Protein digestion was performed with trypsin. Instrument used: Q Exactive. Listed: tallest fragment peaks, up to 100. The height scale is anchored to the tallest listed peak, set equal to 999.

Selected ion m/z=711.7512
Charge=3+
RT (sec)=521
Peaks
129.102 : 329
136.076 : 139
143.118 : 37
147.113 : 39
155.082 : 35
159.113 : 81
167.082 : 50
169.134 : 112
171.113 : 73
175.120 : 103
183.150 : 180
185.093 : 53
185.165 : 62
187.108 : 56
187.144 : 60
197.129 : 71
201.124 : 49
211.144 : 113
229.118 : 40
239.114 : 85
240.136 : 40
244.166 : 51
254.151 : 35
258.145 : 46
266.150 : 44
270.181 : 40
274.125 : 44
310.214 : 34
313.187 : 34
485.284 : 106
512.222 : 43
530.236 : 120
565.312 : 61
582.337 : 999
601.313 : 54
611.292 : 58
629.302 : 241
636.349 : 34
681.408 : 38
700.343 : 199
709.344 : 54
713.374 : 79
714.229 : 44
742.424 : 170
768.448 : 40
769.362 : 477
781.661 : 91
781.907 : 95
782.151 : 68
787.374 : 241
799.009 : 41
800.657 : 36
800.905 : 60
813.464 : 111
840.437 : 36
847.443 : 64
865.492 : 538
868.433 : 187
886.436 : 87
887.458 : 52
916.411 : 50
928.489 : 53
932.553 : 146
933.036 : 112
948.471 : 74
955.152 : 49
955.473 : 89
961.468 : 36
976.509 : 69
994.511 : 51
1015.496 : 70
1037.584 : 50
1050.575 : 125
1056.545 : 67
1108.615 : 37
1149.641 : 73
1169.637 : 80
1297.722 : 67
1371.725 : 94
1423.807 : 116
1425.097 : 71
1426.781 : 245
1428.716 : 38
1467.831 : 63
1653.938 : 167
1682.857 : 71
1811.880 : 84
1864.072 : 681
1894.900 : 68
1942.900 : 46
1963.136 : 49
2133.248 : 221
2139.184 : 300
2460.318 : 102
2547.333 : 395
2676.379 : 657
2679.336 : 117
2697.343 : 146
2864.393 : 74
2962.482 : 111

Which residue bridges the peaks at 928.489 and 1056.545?
They sit 128.056 apart, and that matches glutamine (Q) (residue mass 128.059).

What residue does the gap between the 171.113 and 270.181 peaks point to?
gap=99.068; residue=valine (V); residue mass=99.068

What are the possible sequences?
IGVPLSVAVKLQDAPSGQVVR (very high, 99%)

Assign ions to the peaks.
ion	m/z
a(2)	143.118
b(2)	171.113
y(1)	175.120
b(3)	270.181
y(7)	742.424
y(8)	813.464
y(9)	928.489
y(18)++	932.553
y(10)	1056.545
y(11)	1169.637
y(12)	1297.722
y(14)	1467.831
y(16)	1653.938
y(18)	1864.072
y(19)	1963.136
precursor	2133.248

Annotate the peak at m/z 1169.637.
The ion at m/z 1169.637 is y(11), corresponding to the last 11 residues (LQDAPSGQVVR), charge 1+.

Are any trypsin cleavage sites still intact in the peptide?
The peptide has 1, after K10.

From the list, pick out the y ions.
y1, y7, y8, y9, y10, y11, y12, y14, y16, y18 and y19.

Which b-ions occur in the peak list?
b2 and b3.